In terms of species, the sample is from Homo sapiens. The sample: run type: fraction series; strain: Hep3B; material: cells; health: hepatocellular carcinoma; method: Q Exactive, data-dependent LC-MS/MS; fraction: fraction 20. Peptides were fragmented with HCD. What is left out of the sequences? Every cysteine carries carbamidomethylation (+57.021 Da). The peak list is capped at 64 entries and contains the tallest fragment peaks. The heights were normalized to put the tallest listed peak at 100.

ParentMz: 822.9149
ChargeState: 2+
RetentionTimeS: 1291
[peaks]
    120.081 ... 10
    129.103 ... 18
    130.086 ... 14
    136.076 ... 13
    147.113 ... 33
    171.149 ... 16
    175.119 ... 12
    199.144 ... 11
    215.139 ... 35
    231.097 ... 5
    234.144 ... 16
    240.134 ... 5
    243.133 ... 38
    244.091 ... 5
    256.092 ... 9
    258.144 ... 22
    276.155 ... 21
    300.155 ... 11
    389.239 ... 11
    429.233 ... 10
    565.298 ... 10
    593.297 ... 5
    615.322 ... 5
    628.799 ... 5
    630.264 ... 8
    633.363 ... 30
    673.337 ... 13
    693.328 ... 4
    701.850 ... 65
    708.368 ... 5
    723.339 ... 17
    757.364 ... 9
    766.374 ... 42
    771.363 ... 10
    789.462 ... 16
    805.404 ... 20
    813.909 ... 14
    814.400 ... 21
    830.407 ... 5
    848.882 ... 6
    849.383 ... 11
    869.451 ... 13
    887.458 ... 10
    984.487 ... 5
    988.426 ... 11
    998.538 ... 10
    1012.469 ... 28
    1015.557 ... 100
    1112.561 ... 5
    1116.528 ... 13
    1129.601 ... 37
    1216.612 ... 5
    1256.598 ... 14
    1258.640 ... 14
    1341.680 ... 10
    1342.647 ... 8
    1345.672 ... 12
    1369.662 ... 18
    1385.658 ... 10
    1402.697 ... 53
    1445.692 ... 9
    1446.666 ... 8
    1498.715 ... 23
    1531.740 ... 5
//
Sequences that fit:
#1 IEGSENPERPFLEK	0.99
PTMs: none
Formula: C72H113N19O25
Calculated monoisotopic mass: 1643.8155 Da
Precursor mass error: -0.2 ppm
Explained intensity: 74%
Protein's organism: Homo sapiens
Observed mass: 1643.815 Da
Matched peaks:
| m/z | ion |
|---|---|
| 1015.557 | y8 |
| 701.850 | y12 2+ |
| 1402.697 | y12 |
| 766.374 | y13 2+ |
| 243.133 | b2 |
| 1129.601 | y9 |
| 215.139 | a2 |
| 147.113 | y1 |
| 633.363 | y5 |
| 1012.469 | b9 |
| 1498.715 | b13 |
| 258.144 | y2-H2O |
| 814.400 | precursor-NH3 2+ |
| 276.155 | y2 |
| 1369.662 | b12 |
| 129.103 | y1-H2O |
| 789.462 | y6 |
| 1256.598 | b11 |
| 130.086 | y1-NH3 |
| 813.909 | precursor-H2O 2+ |
| 1258.640 | y10 |
| 673.337 | y11 2+ |
| 1345.672 | y11 |
| 300.155 | b3 |
| 389.239 | y3 |
| 1341.680 | a12 |
| 1385.658 | y12-NH3 |
| 120.081 | imm(F) |
| 565.298 | y9 2+ |
| 998.538 | y8-NH3 |
| 757.364 | y13-H2O 2+ |
| 1531.740 | y13 |
| 244.091 | internal EN |
| 628.799 | b11 2+ |